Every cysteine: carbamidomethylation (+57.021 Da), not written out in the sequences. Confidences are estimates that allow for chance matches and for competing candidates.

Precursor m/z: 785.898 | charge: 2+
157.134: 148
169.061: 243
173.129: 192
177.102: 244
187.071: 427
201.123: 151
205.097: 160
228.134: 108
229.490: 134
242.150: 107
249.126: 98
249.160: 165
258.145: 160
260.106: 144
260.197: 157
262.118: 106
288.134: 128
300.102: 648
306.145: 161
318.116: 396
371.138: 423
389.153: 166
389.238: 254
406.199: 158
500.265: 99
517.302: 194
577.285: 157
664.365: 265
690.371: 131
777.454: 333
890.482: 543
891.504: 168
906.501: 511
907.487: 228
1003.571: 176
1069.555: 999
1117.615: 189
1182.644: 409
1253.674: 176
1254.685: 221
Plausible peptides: {"EGMALYELFQLEK": 0.99}
Mods: none; Elemental formula: C72H111N15O22S; Explained intensity: 64%; Cleavages seen: 9 of 12; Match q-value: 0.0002
Peak labels:
157.134: 148 = ?
169.061: 243 = b2-H2O+
173.129: 192 = ?
177.102: 244 = ?
187.071: 427 = b2+
201.123: 151 = ?
205.097: 160 = ?
228.134: 108 = ?
229.490: 134 = ?
242.150: 107 = internal QL
249.126: 98 = ?
249.160: 165 = ?
258.145: 160 = y2-H2O+
260.106: 144 = internal GMA
260.197: 157 = ?
262.118: 106 = ?
288.134: 128 = ?
300.102: 648 = b3-H2O+
306.145: 161 = ?
318.116: 396 = b3+
371.138: 423 = b4-H2O+
389.153: 166 = b4+
389.238: 254 = y3+
406.199: 158 = internal LYE
500.265: 99 = y4-NH3+
517.302: 194 = y4+
577.285: 157 = ?
664.365: 265 = y5+
690.371: 131 = ?
777.454: 333 = y6+
890.482: 543 = ?
891.504: 168 = ?
906.501: 511 = y7+
907.487: 228 = ?
1003.571: 176 = ?
1069.555: 999 = y8+
1117.615: 189 = ?
1182.644: 409 = y9+
1253.674: 176 = y10+
1254.685: 221 = y10+ iso1
Probably co-isolated: GFTFNISLLSDDIK/2 at m/z 785.42, with 205.097 (b2+), 260.197 (y2+), 306.145 (b3+), 577.285 (y5+), 690.371 (y6+), 890.482 (y8+), 1003.571 (y9+), 1117.615 (y10+)

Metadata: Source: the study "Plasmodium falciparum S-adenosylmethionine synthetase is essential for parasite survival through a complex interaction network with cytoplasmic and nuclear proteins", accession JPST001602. Sample details: organism: Plasmodium falciparum; strain: NF54; extract: streptavidin pull-down of biotinylated proteins; method: nanoLC-MS/MS Orbitrap Exploris 480 DDA positive mode. The peptides result from digestion with trypsin. Tandem mass spectra were obtained by HCD.